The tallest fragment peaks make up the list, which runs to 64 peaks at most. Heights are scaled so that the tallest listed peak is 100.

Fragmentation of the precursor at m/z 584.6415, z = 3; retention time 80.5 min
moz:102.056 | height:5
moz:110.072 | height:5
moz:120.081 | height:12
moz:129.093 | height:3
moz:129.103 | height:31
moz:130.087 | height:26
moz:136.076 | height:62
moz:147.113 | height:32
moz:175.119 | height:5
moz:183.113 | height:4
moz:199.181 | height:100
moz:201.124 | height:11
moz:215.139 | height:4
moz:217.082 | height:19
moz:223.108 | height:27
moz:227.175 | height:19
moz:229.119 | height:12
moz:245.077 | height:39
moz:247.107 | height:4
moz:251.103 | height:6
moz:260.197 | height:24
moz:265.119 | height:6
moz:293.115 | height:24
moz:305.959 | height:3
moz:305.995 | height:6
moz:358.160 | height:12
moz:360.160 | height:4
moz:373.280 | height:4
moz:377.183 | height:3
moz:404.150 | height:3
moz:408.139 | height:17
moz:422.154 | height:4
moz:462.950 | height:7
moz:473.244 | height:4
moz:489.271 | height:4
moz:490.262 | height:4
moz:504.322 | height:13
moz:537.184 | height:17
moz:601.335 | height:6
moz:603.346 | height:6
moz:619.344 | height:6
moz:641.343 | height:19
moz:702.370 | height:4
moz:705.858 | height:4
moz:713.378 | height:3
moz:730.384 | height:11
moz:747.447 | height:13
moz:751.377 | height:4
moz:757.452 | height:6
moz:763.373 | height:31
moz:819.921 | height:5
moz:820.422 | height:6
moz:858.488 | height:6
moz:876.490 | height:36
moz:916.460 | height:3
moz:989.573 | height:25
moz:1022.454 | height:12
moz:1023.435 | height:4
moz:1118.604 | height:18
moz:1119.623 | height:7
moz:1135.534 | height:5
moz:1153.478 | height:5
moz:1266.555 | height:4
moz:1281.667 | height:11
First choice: LLDEYEIEKDMLLK
Estimated probability: 99%
Modified residues: none; Calculated mass: 1750.9063 Da; Share of listed intensity explained: 79%; Backbone bonds with an ion: 13 of 13; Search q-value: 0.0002; Source protein: endopeptidase La (CD630_05640, Q189A7); Residues: 125-138; Protein's organism: Clostridioides difficile; Order not shown by the fragments: none
Assignments:
147.113  y1 +K
260.197  y2 +L
373.280  y3 +L
504.322  y4 +M
619.344  y5 +D
747.447  y6 +K
876.490  y7 +E
989.573  y8 +I
1118.604  y9 +E
1281.667  y10 +Y
641.343  y10++
705.858  y11++ +E
763.373  y12++ +D
819.921  y13++ +L
227.175  b2 +LL
129.103  y1-H2O
130.087  y1-NH3
601.335  y5-H2O
858.488  y7-H2O
199.181  a2
201.124  internal LD-CO
217.082  internal DE-CO
229.119  internal LD
245.077  internal DE
265.119  internal EY-CO
293.115  internal EY
358.160  internal LDE
360.160  internal DML
408.139  internal DEY
422.154  internal EYE
473.244  internal DMLL
537.184  internal DEYE
102.056  imm(E)
136.076  imm(Y)
820.422  y13++ M+1

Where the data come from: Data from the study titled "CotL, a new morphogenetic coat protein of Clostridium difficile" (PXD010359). Sample organism: Clostridioides difficile 630. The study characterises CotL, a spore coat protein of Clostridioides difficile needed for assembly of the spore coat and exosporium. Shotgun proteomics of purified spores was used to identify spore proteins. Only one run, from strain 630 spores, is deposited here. Experimental condition: strain: 630; material: spores; extract: total spore proteins, urea 8 M. The proteins underwent trypsin digestion. The instrument was Q Exactive HF, and the fragmentation method was HCD.